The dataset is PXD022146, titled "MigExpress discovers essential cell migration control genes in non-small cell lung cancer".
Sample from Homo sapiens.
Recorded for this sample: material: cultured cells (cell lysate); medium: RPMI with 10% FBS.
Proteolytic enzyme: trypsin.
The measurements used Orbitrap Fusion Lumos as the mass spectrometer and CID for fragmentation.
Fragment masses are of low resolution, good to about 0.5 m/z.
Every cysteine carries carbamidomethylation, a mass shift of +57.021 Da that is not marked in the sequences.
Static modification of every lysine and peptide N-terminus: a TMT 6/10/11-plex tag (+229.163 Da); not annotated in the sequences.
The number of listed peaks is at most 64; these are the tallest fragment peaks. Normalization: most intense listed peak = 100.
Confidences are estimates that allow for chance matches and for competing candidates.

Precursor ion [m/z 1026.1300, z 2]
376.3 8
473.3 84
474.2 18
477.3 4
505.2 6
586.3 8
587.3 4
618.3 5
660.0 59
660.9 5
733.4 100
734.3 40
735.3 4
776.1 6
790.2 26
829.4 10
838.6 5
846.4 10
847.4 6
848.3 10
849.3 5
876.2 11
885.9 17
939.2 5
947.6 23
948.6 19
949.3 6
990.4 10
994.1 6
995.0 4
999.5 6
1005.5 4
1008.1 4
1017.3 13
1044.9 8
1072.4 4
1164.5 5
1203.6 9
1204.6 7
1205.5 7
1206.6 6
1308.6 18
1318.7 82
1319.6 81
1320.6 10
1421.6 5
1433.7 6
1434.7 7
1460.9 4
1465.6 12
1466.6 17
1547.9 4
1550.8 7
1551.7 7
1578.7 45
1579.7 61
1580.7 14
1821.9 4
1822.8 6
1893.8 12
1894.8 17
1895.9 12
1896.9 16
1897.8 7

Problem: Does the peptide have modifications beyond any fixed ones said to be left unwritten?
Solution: No, none.

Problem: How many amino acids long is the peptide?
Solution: Residue count: 12.

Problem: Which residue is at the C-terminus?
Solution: Lysine, i.e. K.

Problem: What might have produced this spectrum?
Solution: AGFLDLKDFLPK
How sure: secure, 99%

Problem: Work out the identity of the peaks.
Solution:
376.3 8 y1
473.3 84 y2
474.2 18 y2 13C
477.3 4 a3
505.2 6 b3
586.3 8 y3
587.3 4 y3 13C
618.3 5 b4
660.0 59 y7^2+ or b8^2+
660.9 5 n/a
733.4 100 y4 or b5
734.3 40 n/a
735.3 4 n/a
776.1 6 n/a
790.2 26 b10^2+
829.4 10 b11-H2O^2+ or b6-NH3
838.6 5 n/a
846.4 10 b6
847.4 6 n/a
848.3 10 y5
849.3 5 y5 13C
876.2 11 y11^2+
885.9 17 n/a
939.2 5 n/a
947.6 23 n/a
948.6 19 n/a
949.3 6 n/a
990.4 10 n/a
994.1 6 n/a
995.0 4 n/a
999.5 6 n/a
1005.5 4 n/a
1008.1 4 n/a
1017.3 13 p-H2O^2+
1044.9 8 n/a
1072.4 4 n/a
1164.5 5 n/a
1203.6 9 b7
1204.6 7 b7 13C
1205.5 7 y6
1206.6 6 y6 13C
1308.6 18 n/a
1318.7 82 y7 or b8
1319.6 81 n/a
1320.6 10 n/a
1421.6 5 n/a
1433.7 6 y8
1434.7 7 n/a
1460.9 4 n/a
1465.6 12 b9
1466.6 17 n/a
1547.9 4 n/a
1550.8 7 a10
1551.7 7 n/a
1578.7 45 b10
1579.7 61 n/a
1580.7 14 n/a
1821.9 4 n/a
1822.8 6 n/a
1893.8 12 n/a
1894.8 17 n/a
1895.9 12 n/a
1896.9 16 n/a
1897.8 7 n/a

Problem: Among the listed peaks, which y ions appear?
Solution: y1, y2, y3, y5, y6, y8 and y11.

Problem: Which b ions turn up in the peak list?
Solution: b3, b4, b6, b7, b9 and b10.

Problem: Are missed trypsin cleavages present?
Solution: 1, C-terminal to K7.

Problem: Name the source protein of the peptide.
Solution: Talin-1 (TLN1, Q9Y490), residues 257 to 268.